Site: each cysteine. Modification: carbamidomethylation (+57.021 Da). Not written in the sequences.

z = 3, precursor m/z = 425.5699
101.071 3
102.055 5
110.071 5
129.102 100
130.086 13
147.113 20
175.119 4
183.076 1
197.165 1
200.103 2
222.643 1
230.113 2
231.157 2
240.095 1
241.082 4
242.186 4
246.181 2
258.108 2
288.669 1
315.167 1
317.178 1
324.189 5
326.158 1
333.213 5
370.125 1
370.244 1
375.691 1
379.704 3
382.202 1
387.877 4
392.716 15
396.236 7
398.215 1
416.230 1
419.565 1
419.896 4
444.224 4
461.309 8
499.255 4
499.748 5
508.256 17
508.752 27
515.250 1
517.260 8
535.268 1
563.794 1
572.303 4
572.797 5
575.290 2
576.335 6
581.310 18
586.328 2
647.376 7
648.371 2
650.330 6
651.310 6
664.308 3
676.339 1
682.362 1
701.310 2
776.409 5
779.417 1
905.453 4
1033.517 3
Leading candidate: LKQEEADKSVK
Confidence: very high
Chemical formula: C54H95N15O20
Calculated mass: 1273.6878 Da
Precursor mass error: +0.1 ppm
Intensity explained: 78%
Cleavages seen: 10 of 10
Precursor neutral mass: 1273.688 Da
Order taken from the database: none
Annotated peaks:
101.071 3 imm. Q
102.055 5 imm. E
110.071 5 ?
129.102 100 y_1-H2O
130.086 13 y_1-NH3
147.113 20 y_1
175.119 4 ?
183.076 1 ?
197.165 1 ?
200.103 2 ?
222.643 1 y_4-NH3²⁺
230.113 2 internal QE-CO
231.157 2 y_4²⁺
240.095 1 internal QE-H2O
241.082 4 ?
242.186 4 b_2
246.181 2 y_2
258.108 2 internal QE
288.669 1 y_5²⁺
315.167 1 internal ADK
317.178 1 ?
324.189 5 y_6²⁺
326.158 1 ?
333.213 5 y_3
370.125 1 ?
370.244 1 b_3
375.691 1 ?
379.704 3 y_7-H2O²⁺
382.202 1 ?
387.877 4 y_10³⁺
392.716 15 ?
396.236 7 ?
398.215 1 ?
416.230 1 ?
419.565 1 precursor-H2O³⁺
419.896 4 precursor-NH3³⁺
444.224 4 y_8-H2O²⁺
461.309 8 y_4
499.255 4 ?
499.748 5 ?
508.256 17 y_9-H2O²⁺
508.752 27 y_9-NH3²⁺
515.250 1 ?
517.260 8 y_9²⁺
535.268 1 ?
563.794 1 ?
572.303 4 y_10-H2O²⁺
572.797 5 y_10-NH3²⁺
575.290 2 ?
576.335 6 y_5
581.310 18 y_10²⁺
586.328 2 ?
647.376 7 y_6
648.371 2 ?
650.330 6 ?
651.310 6 ?
664.308 3 ?
676.339 1 ?
682.362 1 ?
701.310 2 ?
776.409 5 y_7
779.417 1 ?
905.453 4 y_8
1033.517 3 y_9
Probable co-eluting peptide: ARPAPTGQVNHK, 3+, precursor 425.90. Ions: 396.236 b_4 | 398.215 y_3 | 682.362 y_6 | 779.417 b_8

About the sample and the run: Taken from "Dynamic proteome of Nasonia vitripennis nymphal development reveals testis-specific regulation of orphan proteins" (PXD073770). Organism(s): Nasonia vitripennis. The proteins underwent trypsin digestion. MS used: Q Exactive HF.